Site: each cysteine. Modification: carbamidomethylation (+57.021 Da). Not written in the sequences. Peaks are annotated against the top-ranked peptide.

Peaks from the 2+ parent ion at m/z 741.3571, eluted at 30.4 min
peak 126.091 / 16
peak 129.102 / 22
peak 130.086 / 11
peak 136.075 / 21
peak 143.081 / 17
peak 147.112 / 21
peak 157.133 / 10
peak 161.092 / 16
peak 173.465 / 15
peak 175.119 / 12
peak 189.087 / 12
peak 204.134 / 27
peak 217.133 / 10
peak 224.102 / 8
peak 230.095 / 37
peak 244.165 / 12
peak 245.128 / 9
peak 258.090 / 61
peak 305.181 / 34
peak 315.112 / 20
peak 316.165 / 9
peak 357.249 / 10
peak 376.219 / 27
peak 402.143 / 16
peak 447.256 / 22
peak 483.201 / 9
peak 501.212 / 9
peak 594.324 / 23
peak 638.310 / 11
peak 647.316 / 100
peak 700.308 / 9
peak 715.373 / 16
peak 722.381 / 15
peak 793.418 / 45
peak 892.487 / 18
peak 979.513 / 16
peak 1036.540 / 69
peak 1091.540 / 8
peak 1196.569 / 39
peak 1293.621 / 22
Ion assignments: [(147.112, "y1 +K"), (204.134, "y2 +G"), (305.181, "y3 +T"), (376.219, "y4 +A"), (447.256, "y5 +A"), (594.324, "y6 +F"), (722.381, "y7 +Q"), (793.418, "y8 +A"), (892.487, "y9 +V"), (979.513, "y10 +S"), (1036.540, "y11 +G"), (1196.569, "y12 +C"), (1293.621, "y13 +P"), (647.316, "y13 2+"), (189.087, "b2 +ST"), (129.102, "y1-H2O"), (130.086, "y1-NH3"), (638.310, "y13-H2O 2+"), (161.092, "a2"), (143.081, "AA internal"), (230.095, "PC-CO internal"), (258.090, "PC internal"), (315.112, "PCG internal"), (402.143, "PCGS internal"), (501.212, "PCGSV internal")]
Plausible peptides:
1) STPCGSVAQFAATGK: 99%
PTMs: only the fixed ones; Chemical formula: C62H100N18O22S; Calculated mass: 1480.6980 Da; Error: +1.1 ppm; Cleavages seen: 13 of 14; Precursor neutral mass: 1480.700 Da

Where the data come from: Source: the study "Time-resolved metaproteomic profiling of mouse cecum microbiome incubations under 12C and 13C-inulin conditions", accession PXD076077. The peptides come from proteins digested with trypsin. The mass spectrometer used was Orbitrap Fusion, with HCD as the fragmentation method.